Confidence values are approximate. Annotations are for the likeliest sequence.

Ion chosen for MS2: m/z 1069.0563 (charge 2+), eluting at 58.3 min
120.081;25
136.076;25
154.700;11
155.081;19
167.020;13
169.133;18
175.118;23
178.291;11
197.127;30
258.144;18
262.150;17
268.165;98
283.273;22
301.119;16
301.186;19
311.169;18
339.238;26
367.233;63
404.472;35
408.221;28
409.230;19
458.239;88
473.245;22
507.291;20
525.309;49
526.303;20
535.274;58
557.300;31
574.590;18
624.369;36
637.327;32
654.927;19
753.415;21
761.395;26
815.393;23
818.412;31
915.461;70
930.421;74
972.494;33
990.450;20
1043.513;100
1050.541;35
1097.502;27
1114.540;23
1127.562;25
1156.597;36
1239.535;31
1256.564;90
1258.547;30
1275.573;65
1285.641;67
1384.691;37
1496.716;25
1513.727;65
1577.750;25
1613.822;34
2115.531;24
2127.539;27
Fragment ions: y1 at 175.118; y4 at 473.245; y7 at 815.393; y8 at 930.421; y9 at 1043.513; y10 at 1156.597; y11 at 1285.641; y12 at 1384.691; y13 at 1513.727; b2 at 197.127; b3 at 268.165; b4 at 367.233; b6 at 525.309; b7 at 624.369; b8 at 753.415; y13-NH3 at 1496.716; b6-H2O at 507.291; a2 at 169.133; a4 at 339.238; internal AVS at 258.144
Match: PVAVSAVEVEILDINDNSPR (confidence 0.99)
Modified residues: none
Calculated mass: 2136.1063 Da
Bond coverage: 13 of 19
Taxon: Homo sapiens
Neutral mass: 2136.098 Da
Order not fixed by the main ion series: P1-V2, S5-A6, I14-D16, N17-P19

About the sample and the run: The material is from Homo sapiens. Fragmentation by HCD.